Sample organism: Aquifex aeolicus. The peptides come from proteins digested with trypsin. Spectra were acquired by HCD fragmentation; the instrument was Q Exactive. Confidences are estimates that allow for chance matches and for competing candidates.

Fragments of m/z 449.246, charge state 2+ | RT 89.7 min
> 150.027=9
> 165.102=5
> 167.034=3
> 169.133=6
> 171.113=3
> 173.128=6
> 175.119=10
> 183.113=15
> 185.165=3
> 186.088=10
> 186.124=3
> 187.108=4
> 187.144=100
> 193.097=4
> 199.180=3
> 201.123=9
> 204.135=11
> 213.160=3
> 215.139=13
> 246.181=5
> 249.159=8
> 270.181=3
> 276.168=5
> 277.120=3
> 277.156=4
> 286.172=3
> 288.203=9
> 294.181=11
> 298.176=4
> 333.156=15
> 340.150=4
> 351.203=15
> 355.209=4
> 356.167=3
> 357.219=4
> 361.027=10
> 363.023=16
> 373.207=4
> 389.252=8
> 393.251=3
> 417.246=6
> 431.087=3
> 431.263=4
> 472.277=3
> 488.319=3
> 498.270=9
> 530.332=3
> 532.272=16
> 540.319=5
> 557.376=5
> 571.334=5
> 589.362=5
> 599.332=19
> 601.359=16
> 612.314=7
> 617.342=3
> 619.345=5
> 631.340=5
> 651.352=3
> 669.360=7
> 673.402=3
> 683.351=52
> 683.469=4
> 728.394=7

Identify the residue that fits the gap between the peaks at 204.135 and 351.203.
A residue mass of 147.068, that of phenylalanine (F), matches the observed gap of 147.068.

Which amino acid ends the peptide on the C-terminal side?
Lysine, symbol K.

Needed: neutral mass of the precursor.
896.477 Da = 2 × (m/z − 1.00728).

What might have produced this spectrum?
{"TIANFFGK": 0.99}

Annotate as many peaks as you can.
a2 = 187.144, y6 = 683.351, y3 = 351.203, internal ANF = 333.156, b2 = 215.139, y2 = 204.135, y4 = 498.270, y5 = 612.314, y2-17 = 187.108, y2-18 = 186.124

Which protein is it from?
Reverse gyrase 1 (rgy1, O67037), residues 609 to 616.

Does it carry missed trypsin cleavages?
No.